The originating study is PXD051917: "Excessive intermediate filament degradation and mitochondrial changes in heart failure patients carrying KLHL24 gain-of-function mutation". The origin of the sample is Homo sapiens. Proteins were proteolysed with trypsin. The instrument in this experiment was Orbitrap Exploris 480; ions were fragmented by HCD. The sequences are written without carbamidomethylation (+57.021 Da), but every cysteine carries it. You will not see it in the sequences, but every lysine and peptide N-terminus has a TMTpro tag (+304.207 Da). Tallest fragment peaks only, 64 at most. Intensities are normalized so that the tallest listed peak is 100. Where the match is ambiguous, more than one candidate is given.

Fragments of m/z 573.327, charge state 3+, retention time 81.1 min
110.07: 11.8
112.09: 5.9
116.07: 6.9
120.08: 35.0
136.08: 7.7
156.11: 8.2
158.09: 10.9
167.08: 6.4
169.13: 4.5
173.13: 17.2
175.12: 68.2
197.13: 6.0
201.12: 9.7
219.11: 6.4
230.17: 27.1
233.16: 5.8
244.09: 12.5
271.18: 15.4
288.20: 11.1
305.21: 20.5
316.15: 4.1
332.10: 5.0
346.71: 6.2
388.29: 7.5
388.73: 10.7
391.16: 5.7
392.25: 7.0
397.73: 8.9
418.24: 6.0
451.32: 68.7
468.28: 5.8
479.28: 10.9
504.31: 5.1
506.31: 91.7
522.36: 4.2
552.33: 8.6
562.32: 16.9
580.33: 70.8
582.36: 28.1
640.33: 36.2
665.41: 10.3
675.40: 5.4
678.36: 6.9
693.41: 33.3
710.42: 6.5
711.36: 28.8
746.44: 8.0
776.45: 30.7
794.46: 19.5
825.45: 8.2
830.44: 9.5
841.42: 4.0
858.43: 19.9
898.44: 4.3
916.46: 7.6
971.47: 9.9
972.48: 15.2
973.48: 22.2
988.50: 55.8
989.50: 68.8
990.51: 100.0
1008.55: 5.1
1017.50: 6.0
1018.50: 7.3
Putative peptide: SSTITVDQMK [high]
Formula: C61[13C]14H130N14[15N]4O24S
Explained intensity: 30%
Cleavages seen: 9 of 9
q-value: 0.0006
Species: Homo sapiens
Assignments: cleaved tag at 305.21; int(TVD) at 316.15; b(1) at 392.25; y(1) at 451.32; b(2) at 479.28; a(3) at 552.33; b(3)-H2O at 562.32; b(3) at 580.33; y(2) at 582.36; a(4) at 665.41; b(4)-H2O at 675.40; b(4) at 693.41; y(3) at 710.42; b(5)-H2O at 776.45; b(5) at 794.46; y(4) at 825.45; b(7) at 1008.55
Probably mixed in: YGDAFIR, charge 2, m/z 573.32; its peaks: y(1) at 175.12; y(2) at 288.20; y(4) at 506.31; b(3) at 640.33; y(6) at 678.36; b(4) at 711.36; b(5) at 858.43